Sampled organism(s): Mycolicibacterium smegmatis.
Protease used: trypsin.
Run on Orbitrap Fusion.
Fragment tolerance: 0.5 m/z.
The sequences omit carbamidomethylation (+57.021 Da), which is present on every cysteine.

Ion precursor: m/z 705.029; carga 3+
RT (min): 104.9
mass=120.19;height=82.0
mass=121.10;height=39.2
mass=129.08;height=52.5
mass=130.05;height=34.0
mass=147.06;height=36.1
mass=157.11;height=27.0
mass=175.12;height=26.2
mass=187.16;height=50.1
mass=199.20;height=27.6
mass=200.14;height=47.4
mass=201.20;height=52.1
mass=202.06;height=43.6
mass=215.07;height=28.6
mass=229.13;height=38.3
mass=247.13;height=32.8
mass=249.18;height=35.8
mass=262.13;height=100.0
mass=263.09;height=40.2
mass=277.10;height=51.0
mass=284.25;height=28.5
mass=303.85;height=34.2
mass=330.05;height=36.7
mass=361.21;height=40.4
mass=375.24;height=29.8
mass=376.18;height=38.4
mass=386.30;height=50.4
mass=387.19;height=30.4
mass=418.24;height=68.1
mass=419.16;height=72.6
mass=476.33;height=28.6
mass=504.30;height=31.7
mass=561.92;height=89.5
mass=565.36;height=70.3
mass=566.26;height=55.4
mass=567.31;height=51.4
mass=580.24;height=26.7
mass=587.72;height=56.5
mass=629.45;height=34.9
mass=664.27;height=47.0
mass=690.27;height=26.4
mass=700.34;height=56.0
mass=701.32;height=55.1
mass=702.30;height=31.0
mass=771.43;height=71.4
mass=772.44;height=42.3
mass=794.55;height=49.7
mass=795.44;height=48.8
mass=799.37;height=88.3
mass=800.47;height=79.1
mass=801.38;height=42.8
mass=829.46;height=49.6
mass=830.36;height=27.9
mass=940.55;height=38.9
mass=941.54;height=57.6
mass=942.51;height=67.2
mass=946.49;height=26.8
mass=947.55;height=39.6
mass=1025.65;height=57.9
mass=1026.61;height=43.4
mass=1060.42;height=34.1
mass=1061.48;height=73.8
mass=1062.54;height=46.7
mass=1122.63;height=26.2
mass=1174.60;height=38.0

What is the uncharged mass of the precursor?
It is 2112.065 Da, since (m/z − 1.00728) × 3 gives that value.

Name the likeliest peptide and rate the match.
SNVRDQVFNLFEVFGVDK
Posterior probability: 0.99
Not ruled out: none close

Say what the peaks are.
[(120.19, "Imm-F"), (129.08, "y1-H2O"), (147.06, "y1"), (229.13, "b4^2"), (262.13, "y2"), (284.25, "b3-NH3"), (361.21, "y3"), (418.24, "y4"), (565.36, "y5"), (664.27, "y6"), (700.34, "b6"), (771.43, "y13^2"), (799.37, "b7"), (940.55, "y8"), (946.49, "b8")]

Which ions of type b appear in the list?
b4, b6, b7 and b8.

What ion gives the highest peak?
m/z 262.13 is identified as y2, representing the last 2 residues (DK), charge 1+.